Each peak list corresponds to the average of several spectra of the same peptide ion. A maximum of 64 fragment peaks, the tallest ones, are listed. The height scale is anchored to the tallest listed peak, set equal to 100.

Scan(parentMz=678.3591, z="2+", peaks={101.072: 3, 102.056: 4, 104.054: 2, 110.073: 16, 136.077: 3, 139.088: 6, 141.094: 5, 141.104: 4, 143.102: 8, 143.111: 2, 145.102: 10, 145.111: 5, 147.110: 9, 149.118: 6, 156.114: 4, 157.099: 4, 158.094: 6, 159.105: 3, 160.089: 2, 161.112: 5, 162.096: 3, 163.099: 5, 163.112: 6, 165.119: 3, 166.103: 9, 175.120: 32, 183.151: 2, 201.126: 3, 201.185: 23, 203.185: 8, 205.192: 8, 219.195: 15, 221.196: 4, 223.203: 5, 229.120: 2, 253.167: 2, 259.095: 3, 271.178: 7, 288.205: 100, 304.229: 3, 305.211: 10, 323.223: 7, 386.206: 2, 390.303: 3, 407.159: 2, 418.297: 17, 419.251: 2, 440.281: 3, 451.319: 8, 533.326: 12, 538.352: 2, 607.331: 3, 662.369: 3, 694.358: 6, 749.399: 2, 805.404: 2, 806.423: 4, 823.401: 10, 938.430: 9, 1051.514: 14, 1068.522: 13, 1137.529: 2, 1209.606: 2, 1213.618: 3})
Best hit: (itraq8)-IDESGFDIR 99%
Explained intensity: 51%
Bond coverage: 7 of 8
From protein: Ribulose-phosphate 3-epimerase (rpe, P0AG07)
Taxon: Escherichia coli
Fragment ions: 175.12 = y1 +R; 288.21 = y2 +I; 607.33 = y5 +GFD; 694.36 = y6 +S; 823.40 = y7 +E; 938.43 = y8 +D; 418.30 = b1 +(itraq8)-I; 533.33 = b2 +D; 662.37 = b3 +E; 749.40 = b4 +S; 806.42 = b5 +G; 1068.52 = b7 +FD; 158.09 = y1-NH3; 271.18 = y2-NH3; 386.21 = y3-NH3; 390.30 = a1; 201.13 = int DI-CO; 229.12 = int DI; 407.16 = int SGFD; 102.06 = Imm-E; 305.21 = intact tag

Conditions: Species: Escherichia coli. Note that fragmentation was by HCD.